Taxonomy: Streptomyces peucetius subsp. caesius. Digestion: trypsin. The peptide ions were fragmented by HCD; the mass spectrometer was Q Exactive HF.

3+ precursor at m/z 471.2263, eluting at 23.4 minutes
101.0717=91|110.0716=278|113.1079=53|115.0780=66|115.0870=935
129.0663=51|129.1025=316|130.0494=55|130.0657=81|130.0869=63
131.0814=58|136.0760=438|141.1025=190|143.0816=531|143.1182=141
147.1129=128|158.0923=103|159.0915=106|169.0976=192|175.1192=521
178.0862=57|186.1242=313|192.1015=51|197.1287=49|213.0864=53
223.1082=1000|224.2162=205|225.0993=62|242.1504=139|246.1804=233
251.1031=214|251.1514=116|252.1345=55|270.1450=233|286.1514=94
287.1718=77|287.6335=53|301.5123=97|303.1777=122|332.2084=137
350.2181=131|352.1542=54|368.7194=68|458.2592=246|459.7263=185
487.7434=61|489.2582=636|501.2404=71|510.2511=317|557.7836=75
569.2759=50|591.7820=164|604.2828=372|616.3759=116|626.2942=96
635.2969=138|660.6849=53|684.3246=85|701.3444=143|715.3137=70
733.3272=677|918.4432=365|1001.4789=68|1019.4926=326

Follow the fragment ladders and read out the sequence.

Precursor record: m/z 471.2263 | charge 3+ | neutral mass 1410.657 Da.

y series (read from the C-terminus; start 19.018, water plus a proton):
y1 175.1192: +156.1014 = R
y2 303.1777: +128.0585 = Q
y3 489.2582: +186.0805 = W
y4 604.2828: +115.0246 = D
y5 733.3272: +129.0444 = E
y6 918.4432: +185.1160 = K(+57.02)
y7 1019.4926: +101.0494 = T
From: last y ion; to: whole peptide (MH+); difference: 392.17 = residues not identified by this step

So far the sequence reads <392.17>TK(+57.02)EDWQR, with masses in place of the unread parts.

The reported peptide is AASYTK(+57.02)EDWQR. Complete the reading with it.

AASY weighs 392.170, for the gap of 392.17.
Its calculated mass is 1410.653 Da, and the precursor gives 1410.657.

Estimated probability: 90%
Ion assignments: 101.0717 -> immonium Q, 115.0870 -> a2, 136.0760 -> immonium Y, 143.0816 -> b2, 158.0923 -> y1-17, 159.0915 -> immonium W, 175.1192 -> y1, 223.1082 -> internal SY-28, 251.1031 -> internal SY, 286.1514 -> y2-17, 287.1718 -> internal TK(+57.02), 303.1777 -> y2, 459.7263 -> y6^2, 489.2582 -> y3, 501.2404 -> y7-18^2, 510.2511 -> y7^2, 591.7820 -> y8^2, 604.2828 -> y4, 626.2942 -> y9-18^2, 635.2969 -> y9^2, 715.3137 -> y5-18, 733.3272 -> y5, 918.4432 -> y6, 1001.4789 -> y7-18, 1019.4926 -> y7